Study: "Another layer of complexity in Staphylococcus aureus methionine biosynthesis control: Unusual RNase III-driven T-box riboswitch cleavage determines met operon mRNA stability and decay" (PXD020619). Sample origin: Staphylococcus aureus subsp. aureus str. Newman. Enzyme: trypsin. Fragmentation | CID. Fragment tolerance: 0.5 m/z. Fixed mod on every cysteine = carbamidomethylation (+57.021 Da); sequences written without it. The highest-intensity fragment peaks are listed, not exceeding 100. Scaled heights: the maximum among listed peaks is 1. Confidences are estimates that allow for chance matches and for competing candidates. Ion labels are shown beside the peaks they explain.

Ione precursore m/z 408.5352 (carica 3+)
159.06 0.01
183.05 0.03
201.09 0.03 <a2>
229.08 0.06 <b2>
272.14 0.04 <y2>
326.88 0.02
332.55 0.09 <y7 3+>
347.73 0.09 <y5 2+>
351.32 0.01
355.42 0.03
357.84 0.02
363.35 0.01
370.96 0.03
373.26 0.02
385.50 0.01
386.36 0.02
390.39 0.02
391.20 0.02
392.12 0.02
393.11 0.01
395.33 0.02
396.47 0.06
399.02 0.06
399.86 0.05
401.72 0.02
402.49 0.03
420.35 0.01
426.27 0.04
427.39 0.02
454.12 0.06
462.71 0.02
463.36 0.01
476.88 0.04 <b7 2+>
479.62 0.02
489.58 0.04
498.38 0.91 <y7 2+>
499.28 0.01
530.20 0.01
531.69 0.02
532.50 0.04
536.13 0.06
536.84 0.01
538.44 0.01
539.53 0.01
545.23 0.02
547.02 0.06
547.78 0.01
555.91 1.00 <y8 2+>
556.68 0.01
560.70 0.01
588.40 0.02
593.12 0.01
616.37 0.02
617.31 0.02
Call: IDWDREHPR
Estimated confidence: 0.98
Chemical formula: C53H78N18O16; Calculated monoisotopic mass: 1222.5843 Da; Matched intensity: 67%; Bond coverage: 4 of 8; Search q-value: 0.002; From protein: Putative formate dehydrogenase SAV2309 (SAV2309, Q931G2); Position in protein: 168-176; Organism: Staphylococcus aureus; Observed mass: 1222.584 Da